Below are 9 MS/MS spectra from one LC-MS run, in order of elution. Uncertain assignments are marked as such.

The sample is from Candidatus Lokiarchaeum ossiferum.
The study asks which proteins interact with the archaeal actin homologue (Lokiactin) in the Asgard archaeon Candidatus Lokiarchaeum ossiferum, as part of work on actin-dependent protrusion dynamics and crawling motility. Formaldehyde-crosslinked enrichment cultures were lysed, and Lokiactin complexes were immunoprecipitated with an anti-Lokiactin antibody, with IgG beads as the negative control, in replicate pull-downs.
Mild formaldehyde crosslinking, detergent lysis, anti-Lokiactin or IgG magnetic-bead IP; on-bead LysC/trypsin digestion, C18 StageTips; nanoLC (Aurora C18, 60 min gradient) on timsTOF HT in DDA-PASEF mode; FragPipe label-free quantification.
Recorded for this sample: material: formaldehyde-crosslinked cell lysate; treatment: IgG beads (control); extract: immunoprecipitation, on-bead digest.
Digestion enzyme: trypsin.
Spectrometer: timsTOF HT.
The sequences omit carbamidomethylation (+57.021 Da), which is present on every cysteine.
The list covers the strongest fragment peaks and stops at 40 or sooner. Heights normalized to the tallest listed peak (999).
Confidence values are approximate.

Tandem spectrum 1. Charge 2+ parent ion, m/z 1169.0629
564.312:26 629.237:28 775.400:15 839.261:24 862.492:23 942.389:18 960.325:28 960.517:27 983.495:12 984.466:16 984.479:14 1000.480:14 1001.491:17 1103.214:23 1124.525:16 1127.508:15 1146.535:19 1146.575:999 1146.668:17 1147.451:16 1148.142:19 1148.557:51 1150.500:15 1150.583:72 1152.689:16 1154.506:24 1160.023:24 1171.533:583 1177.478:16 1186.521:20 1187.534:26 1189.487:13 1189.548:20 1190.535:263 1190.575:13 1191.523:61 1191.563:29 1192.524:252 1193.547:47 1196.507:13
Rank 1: none found

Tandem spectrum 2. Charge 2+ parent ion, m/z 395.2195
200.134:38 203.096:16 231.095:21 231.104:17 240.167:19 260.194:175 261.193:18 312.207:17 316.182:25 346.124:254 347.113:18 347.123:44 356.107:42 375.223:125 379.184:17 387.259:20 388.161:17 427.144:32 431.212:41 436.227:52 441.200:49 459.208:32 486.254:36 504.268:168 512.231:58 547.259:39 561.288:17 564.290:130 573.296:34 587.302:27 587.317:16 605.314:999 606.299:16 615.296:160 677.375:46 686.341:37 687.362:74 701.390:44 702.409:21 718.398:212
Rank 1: ALTEDLK [highly likely, 95%]
Bonds covered: 5 of 6
Source protein: Asparagine--tRNA ligase (NEF87_004514, A0ABY6I088)
Fragment annotation:
605.314	y5
346.124	int TED
718.398	y6
260.194	y2
504.268	y4
375.223	y3
512.231	b5-H2O
486.254	y4-H2O
459.208	int LTED
587.302	y5-H2O

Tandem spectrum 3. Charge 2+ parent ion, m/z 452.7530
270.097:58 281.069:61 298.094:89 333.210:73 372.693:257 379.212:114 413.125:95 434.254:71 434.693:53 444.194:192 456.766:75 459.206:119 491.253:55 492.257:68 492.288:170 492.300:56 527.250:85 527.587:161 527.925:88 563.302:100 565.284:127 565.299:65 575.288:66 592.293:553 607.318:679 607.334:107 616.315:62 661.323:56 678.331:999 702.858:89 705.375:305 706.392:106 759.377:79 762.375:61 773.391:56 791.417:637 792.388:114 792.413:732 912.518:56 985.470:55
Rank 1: LLDETVSK [highly likely, 90%]
Bonds covered: 5 of 7
Source protein: Carbonic anhydrase (NEF87_002753, A0ABY6HSI0)
Fragment annotation:
678.331	y6
791.417	y7
459.206	int LDET
563.302	y5
333.210	y3
434.254	y4
773.391	y7-H2O

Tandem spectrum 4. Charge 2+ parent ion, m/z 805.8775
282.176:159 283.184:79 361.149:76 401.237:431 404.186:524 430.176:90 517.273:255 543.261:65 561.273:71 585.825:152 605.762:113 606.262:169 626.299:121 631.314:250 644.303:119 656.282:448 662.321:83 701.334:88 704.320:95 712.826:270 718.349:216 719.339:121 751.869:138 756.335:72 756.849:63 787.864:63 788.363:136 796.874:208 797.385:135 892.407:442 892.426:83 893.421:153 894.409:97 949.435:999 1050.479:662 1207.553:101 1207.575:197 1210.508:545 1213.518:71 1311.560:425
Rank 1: unassigned

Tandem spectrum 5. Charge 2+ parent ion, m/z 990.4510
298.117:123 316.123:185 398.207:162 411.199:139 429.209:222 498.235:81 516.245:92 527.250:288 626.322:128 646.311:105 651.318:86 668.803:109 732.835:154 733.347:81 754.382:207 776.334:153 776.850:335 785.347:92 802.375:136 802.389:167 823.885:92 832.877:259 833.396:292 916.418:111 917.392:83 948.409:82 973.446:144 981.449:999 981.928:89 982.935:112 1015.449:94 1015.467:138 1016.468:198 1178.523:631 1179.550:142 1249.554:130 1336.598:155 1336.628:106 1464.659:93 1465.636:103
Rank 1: none found

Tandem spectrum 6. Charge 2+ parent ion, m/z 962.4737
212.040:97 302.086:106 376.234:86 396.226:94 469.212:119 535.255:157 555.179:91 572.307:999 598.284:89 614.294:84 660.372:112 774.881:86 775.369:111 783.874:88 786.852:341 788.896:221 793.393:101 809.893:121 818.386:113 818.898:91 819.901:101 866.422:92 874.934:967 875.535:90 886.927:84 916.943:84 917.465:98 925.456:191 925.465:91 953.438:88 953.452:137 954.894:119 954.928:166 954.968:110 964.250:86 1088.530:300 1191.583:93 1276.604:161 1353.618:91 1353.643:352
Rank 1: no confident match

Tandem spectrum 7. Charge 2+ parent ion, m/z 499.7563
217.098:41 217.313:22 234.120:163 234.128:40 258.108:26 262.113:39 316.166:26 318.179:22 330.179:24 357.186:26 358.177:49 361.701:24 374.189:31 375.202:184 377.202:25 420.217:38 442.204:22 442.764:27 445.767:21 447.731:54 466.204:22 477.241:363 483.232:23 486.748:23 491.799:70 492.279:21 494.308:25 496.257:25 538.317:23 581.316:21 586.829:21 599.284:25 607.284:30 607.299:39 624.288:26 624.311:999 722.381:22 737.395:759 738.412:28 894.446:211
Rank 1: unassigned

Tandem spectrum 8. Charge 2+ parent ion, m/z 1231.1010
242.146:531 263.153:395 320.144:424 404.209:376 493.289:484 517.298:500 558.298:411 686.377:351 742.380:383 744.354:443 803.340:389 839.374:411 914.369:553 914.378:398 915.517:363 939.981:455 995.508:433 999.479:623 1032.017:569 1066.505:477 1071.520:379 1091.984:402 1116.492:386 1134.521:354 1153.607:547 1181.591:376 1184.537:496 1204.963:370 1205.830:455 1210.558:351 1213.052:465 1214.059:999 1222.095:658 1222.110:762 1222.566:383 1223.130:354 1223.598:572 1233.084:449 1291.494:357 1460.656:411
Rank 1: no confident match

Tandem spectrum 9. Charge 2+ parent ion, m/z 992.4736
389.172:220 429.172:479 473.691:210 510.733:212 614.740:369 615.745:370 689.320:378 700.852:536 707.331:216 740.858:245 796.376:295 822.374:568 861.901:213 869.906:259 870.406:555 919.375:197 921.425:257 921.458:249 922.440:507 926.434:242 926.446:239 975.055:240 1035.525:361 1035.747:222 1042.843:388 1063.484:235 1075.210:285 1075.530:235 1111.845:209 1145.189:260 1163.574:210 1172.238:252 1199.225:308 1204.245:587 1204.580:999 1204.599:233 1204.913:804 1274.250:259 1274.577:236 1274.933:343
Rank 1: unidentified